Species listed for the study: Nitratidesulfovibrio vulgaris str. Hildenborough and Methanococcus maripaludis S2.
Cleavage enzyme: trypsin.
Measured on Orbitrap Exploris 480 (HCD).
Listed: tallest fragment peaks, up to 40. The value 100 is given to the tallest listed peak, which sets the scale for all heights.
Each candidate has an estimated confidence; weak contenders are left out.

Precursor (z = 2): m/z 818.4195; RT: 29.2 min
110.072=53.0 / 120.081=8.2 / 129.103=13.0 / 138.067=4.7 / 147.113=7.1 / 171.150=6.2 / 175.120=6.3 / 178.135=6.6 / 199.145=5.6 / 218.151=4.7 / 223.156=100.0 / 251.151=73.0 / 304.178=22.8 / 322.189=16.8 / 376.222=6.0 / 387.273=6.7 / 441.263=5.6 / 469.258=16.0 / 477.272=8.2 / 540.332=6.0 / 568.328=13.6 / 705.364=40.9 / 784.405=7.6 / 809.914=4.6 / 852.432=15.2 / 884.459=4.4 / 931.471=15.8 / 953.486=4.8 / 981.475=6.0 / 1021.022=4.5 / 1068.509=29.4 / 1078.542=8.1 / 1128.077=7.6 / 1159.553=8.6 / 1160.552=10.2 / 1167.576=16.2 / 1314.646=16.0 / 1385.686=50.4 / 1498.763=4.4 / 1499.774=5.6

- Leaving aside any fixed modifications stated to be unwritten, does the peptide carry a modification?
  Nope.

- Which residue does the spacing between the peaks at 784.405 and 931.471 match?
  Difference 147.066, in line with phenylalanine (F) (residue mass 147.068).

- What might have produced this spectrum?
  - HIAFVSEFPMTASAK [confident, 99%]

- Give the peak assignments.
  147.113	y1
218.151	y2
376.222	y4
477.272	y5
705.364	y7
852.432	y8
981.475	y9
1068.509	y10
1167.576	y11
1314.646	y12
1385.686	y13
1498.763	y14
251.151	b2
322.189	b3
469.258	b4
568.328	b5
784.405	b7
931.471	b8
129.103	y1-H2O
304.178	b3-H2O
223.156	a2
441.263	a4
540.332	a5
110.072	immonium H
120.081	immonium F
1499.774	y14 isotope

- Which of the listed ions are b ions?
  b2, b3, b4, b5, b7 and b8.

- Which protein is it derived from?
  AMP-binding enzyme family protein (DVU_3065, Q726P1, Nitratidesulfovibrio vulgaris), residues 517 to 531.

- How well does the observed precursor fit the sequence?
  That is an error of +7.2 ppm, since the calculated m/z is 818.4136.